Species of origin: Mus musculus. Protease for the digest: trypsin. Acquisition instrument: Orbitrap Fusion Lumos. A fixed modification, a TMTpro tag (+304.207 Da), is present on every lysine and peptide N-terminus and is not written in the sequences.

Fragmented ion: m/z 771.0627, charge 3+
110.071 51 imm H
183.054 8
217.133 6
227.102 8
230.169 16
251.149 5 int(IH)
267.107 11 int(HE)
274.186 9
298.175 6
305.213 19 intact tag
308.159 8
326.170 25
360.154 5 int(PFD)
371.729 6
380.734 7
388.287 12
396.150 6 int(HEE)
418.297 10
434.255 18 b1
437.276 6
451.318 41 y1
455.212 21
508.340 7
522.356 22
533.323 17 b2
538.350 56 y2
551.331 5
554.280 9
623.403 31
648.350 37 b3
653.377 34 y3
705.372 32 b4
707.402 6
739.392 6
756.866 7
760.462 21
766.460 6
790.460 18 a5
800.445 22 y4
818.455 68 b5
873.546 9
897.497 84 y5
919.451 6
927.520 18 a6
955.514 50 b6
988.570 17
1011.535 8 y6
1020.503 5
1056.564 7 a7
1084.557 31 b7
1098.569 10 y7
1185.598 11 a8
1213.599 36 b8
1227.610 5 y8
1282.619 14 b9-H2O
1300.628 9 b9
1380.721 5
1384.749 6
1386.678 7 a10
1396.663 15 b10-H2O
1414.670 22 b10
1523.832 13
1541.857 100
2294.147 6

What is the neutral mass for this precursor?
It is 2310.166 Da, since (m/z − 1.00728) × 3 gives that value.

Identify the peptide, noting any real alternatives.
EVN[Deamidated]GIHEESNPFDSK, 99%

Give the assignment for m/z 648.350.
The signal at m/z 648.350 corresponds to b3, namely the first 3 residues (EVN), charge 1+.